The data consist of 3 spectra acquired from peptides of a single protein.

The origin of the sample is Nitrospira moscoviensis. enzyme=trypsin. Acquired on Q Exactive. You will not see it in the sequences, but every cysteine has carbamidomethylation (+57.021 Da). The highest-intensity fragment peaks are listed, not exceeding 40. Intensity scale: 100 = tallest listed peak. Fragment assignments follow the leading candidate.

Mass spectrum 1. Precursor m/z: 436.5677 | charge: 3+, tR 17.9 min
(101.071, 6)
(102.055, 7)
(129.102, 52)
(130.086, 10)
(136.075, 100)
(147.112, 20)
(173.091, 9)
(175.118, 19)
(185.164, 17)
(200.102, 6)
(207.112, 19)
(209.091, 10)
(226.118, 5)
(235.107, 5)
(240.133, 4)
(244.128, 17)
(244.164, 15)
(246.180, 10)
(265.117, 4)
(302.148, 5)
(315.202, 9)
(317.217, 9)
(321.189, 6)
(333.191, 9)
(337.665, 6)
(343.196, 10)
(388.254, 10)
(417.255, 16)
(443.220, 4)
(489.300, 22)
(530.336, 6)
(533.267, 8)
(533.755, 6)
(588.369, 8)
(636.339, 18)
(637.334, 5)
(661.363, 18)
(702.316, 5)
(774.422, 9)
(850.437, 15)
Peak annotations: y1 147.112; y2 246.180; y3 317.217; y4 388.254; y5 489.300; y6 588.369; y1-H2O 129.102; y1-NH3 130.086; b2-NH3 240.133; b6-H2O 702.316; a1 101.071; int. TAA-H2O 226.118; int. TAA 244.128; int. VTAA 343.196; immonium Y 136.075
Call: QKQDGYVTAAVK
Estimated confidence: 0.99

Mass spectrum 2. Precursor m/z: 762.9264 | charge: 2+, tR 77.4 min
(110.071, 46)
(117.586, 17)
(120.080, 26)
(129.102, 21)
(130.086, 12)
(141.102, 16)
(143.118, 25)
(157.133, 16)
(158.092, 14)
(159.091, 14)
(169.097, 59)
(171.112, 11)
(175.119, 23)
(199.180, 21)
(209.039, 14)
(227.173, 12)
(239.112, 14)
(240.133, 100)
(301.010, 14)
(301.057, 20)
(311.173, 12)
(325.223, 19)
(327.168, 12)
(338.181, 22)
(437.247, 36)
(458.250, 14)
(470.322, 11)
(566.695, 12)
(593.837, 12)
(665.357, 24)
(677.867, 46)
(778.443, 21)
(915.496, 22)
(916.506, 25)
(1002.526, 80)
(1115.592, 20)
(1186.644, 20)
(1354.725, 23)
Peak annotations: y1 175.119; y2 338.181; y3 437.247; y5 665.357; y6 778.443; y7 915.496; y7++ 458.250; y8 1002.526; y9 1115.592; y10 1186.644; y10++ 593.837; y12 1354.725; y12++ 677.867; b2 171.112; y1-NH3 158.092; a2 143.118; int. PA-CO 141.102; int. PA 169.097; int. LI-CO 199.180; int. LI 227.173; int. PAA 240.133; immonium H 110.071; y7 isotope 916.506
Call: AVPAAISHLIDVYR
Estimated confidence: 0.99

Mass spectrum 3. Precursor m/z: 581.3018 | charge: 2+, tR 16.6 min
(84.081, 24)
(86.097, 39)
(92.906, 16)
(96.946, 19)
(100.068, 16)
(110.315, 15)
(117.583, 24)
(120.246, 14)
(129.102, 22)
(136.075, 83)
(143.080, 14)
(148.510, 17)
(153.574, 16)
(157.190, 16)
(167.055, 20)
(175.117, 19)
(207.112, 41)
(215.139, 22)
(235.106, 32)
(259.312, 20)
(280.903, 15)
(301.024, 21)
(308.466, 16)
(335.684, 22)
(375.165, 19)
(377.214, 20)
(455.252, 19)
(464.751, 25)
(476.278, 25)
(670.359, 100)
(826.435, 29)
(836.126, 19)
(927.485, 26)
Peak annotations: y1 175.117; y3 377.214; y4 476.278; y6 670.359; y6++ 335.684; y8 826.435; y9 927.485; b2 235.106; y9-H2O++ 455.252; b4-H2O 375.165; a2 207.112; immonium Y 136.075
Call: YATGVGHVTTR
Estimated confidence: 0.99

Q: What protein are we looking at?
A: Putative Sulfite reductase, contains SirA-like domain (NITMOv2_0334, A0A0K2G838).

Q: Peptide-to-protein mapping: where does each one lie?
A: YATGVGHVTTR (89-99), QKQDGYVTAAVK (345-356), AVPAAISHLIDVYR (523-536).

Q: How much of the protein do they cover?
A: 37 of 832 residues, which is 4%.